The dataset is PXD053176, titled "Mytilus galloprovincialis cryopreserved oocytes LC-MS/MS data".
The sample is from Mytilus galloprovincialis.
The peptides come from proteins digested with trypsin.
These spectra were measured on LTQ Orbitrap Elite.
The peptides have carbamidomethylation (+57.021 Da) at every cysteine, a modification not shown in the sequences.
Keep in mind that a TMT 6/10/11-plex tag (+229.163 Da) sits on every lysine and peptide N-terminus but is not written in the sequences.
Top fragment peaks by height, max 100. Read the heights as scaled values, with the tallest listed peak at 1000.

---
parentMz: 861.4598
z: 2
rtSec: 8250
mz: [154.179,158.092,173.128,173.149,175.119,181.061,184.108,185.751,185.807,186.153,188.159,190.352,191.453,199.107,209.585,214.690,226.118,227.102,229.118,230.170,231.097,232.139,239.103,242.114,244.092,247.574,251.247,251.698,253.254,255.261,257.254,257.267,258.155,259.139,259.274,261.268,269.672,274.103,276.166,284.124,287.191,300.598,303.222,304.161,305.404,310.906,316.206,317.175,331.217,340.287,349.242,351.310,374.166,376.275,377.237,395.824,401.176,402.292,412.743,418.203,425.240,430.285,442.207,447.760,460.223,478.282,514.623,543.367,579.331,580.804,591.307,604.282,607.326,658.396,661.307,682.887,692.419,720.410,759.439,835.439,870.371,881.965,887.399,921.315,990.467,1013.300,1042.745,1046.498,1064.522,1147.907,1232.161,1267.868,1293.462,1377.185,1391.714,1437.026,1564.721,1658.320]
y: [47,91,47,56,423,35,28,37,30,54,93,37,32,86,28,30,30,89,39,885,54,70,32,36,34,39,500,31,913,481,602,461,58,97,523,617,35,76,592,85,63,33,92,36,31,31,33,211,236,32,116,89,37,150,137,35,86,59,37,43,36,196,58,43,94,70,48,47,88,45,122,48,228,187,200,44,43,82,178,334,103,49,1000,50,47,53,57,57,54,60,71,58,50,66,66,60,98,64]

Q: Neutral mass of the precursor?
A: First m/z − 1.00728, then × 2: 1720.905 Da.

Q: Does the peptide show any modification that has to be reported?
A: Negative.

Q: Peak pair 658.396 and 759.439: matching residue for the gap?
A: Gap: 101.043 | Match: threonine (T) | Residue mass: 101.048

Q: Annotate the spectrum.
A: 175.12 is y1 +R, 276.17 is y2 +T, 591.31 is y5 +LSD, 1064.52 is y10, 1391.71 is y13 +VLD, 331.22 is b1 +T, 430.29 is b2 +V, 543.37 is b3 +L, 658.40 is b4 +D, 759.44 is b5 +T, 158.09 is y1-NH3, 258.16 is y2-H2O, 259.14 is y2-NH3, 374.17 is y3-NH3, 1046.50 is y10-H2O, 303.22 is a1, 402.29 is a2, 274.10 is int. TGD, 230.17 is whole tag

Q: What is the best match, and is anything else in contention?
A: TVLDTVTGDLSDTR
Confidence: firm, 99%
Likely interfering peptide: FTELDPEGWNER [z=2] - 304.16 is y2, 418.20 is y3, 478.28 is b2, 604.28 is y4, 607.33 is b3, 661.31 is y5, 720.41 is b4, 835.44 is b5, 887.40 is y7